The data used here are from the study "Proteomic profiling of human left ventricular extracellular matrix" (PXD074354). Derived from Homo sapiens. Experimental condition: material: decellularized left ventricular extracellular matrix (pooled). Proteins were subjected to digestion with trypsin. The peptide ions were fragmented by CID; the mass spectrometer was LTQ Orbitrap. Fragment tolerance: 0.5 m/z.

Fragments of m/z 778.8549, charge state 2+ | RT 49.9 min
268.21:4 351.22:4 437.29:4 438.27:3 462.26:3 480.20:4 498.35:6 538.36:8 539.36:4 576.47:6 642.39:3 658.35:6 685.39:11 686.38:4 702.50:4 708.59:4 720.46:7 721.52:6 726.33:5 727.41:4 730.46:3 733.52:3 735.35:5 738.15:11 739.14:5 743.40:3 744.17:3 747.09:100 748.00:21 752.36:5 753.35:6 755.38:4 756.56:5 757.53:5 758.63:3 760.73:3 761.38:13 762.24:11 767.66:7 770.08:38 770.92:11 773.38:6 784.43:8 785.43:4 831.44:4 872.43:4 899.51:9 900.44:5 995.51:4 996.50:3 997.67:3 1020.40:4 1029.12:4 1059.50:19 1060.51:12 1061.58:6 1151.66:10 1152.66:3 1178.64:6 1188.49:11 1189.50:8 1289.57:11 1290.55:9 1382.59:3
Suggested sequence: PGLTEC[Carbamidomethyl]DVM[Oxidation]TYVR
Confidence: near certain, 99%
Not ruled out: none in contention
Mods: carbamidomethylation on C6 and oxidation on M9
Monoisotopic mass: 1555.7011 Da
Mass error: -3.7 ppm
Bond coverage: 10 of 12
Protein: Collagen alpha-2(VI) chain (COL6A2, P12110)
Residues: 587-599
Order not shown by the fragments: G2-L3, Y11-V12
Annotated peaks: 437.29 is y3 +YVR; 538.36 is y4 +T; 685.39 is y5 +M[Oxidation]; 784.43 is y6 +V; 899.51 is y7 +D; 1059.50 is y8 +C[Carbamidomethyl]; 1188.49 is y9 +E; 1289.57 is y10 +T; 730.46 is y12^2+ +GL; 268.21 is b3 +PGL; 498.35 is b5 +TE; 658.35 is b6 +C[Carbamidomethyl]; 773.38 is b7 +D; 872.43 is b8 +V; 1382.59 is b12; 351.22 is b4-18; 480.20 is b5-18; 755.38 is b7-18; 770.08 is prec-18^2+; 686.38 is y5 M+1; 785.43 is y6 M+1; 900.44 is y7 M+1; 1060.51 is y8 M+1; 1189.50 is y9 M+1; 1290.55 is y10 M+1